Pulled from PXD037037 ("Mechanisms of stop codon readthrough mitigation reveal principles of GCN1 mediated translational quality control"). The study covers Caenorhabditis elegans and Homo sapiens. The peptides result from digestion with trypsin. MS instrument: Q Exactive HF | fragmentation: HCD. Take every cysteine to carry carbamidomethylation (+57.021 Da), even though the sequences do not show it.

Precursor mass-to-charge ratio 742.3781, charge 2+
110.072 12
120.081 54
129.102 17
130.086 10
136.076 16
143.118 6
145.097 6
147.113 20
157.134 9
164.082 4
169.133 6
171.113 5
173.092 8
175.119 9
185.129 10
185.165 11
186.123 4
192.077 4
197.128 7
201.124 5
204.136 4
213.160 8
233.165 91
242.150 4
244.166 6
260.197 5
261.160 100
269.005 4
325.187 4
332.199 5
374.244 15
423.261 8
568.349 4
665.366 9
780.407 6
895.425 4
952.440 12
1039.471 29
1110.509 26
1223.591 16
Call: IFLASGDDNQYLK
Confidence in the match: 99%
Mods: none | Molecular formula: C67H102N16O22 | Theoretical neutral mass: 1482.7355 Da | Mass error: +4.2 ppm | Cleavages seen: 9 of 12 | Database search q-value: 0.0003 | Precursor neutral mass: 1482.742 Da
Annotation: y1 at 147.11; y2 at 260.20; y3 at 423.26; y5 at 665.37; y7 at 895.43; y8 at 952.44; y9 at 1039.47; y10 at 1110.51; y11 at 1223.59; b2 at 261.16; b3 at 374.24; y1-18 at 129.10; y1-17 at 130.09; a2 at 233.17; internal-LA-28 at 157.13; internal-LA at 185.13; internal-FLA at 332.20; immonium F at 120.08; immonium Y at 136.08